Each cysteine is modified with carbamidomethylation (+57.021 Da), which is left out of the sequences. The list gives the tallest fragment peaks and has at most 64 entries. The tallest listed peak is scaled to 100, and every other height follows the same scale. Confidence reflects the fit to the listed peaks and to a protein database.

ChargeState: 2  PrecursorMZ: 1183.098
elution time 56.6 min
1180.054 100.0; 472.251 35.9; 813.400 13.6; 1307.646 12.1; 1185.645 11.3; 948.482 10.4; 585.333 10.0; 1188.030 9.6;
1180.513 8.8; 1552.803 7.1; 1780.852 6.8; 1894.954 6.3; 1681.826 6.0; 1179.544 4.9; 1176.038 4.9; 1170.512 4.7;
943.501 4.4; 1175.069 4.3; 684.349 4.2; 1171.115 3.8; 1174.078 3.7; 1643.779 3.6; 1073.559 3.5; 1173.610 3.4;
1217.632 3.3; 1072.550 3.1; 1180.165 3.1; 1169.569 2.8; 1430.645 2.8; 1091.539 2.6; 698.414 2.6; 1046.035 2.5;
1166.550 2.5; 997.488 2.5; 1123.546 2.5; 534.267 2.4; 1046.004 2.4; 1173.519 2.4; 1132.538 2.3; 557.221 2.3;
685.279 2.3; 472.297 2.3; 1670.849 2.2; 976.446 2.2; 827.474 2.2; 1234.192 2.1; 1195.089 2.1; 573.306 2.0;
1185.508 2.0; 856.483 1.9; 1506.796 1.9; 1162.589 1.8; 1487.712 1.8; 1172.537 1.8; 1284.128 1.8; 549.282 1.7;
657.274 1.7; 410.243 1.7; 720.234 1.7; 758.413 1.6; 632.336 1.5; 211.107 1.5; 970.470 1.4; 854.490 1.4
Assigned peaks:
ion	m/z
y4	472.251
y5	585.333
b6	684.349
y6	698.414
b7	813.400
parent-18(2+)	1174.078
y14	1552.803
y15	1681.826
b16	1780.852
Top candidate: IQVDEVEPDGSQELQILPEAR
Estimated confidence: very likely, 90%
Close rivals: none in contention
Elemental formula: C101H165N27O38
Calculated monoisotopic mass: 2364.1809 Da
Backbone bonds with an ion: 5 of 20
Precursor neutral mass: 2364.181 Da
Order taken from the database: I1-V6, P8-Q15, P18-R21

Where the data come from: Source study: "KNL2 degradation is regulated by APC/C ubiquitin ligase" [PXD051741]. This sample is of Arabidopsis thaliana origin. Conditions of this sample: extract: IgG bead affinity purification, in-gel tryptic digest. Cleaved with trypsin. The experiment used maXis as its mass spectrometer.